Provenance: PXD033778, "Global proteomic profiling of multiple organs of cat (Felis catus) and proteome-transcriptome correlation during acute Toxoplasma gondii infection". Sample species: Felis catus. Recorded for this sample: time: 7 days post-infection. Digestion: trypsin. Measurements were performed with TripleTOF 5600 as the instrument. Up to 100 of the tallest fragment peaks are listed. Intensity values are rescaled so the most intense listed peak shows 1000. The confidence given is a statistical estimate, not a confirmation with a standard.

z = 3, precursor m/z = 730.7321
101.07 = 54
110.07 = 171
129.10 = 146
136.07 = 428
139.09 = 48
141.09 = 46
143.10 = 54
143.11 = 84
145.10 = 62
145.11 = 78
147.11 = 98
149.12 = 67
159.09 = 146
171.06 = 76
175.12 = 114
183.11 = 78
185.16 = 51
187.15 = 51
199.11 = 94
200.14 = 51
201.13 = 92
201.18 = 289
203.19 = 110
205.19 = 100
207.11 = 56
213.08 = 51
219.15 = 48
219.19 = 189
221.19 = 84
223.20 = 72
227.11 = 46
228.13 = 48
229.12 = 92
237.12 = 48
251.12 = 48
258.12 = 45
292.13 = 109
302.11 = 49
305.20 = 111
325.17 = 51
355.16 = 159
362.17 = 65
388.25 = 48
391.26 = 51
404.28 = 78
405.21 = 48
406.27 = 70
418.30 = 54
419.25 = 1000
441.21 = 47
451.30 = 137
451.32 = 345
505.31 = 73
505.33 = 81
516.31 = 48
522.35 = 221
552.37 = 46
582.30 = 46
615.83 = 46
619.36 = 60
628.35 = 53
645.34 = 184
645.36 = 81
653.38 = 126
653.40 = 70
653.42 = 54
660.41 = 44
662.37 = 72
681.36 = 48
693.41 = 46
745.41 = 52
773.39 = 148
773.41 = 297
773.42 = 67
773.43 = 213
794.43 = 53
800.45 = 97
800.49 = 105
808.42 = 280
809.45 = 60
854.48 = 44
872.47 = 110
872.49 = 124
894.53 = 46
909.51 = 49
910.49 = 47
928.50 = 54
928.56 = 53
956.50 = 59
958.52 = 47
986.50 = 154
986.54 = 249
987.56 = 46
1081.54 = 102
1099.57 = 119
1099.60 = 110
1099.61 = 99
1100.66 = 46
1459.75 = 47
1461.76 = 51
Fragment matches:
451.32 y(1) +K(+304.21)
522.35 y(2) +A
653.40 y(3) +M
800.45 y(4) +F
773.42 y(10) 2+
419.25 b(1) +(+304.21)-N
516.31 b(2) +P
645.34 b(3) +E
773.41 b(4) +Q
872.47 b(5) +V
1099.60 b(7) +NL
505.33 y(2)-NH3
854.48 b(5)-H2O
391.26 a(1)
745.41 a(4)
355.16 internal-PEQ
405.21 internal-LYQ
101.07 immonium Q
136.07 immonium Y
Candidates:
  (+304.21)-NPEQVNLYQFMAK(+304.21) (prob. 0.99)
Elemental formula: C85[13C]14H156N24[15N]2O27S
Mass error: -0.9 ppm
Intensity explained: 34%
Bonds covered: 10 of 12
Protein match: Methionine--tRNA ligase, cytoplasmic (MARS1, A0ABI7YV69)
Organism: Felis catus
Neutral mass: 2189.174 Da
Stretches of unproven order: N6-L7, Y8-Q9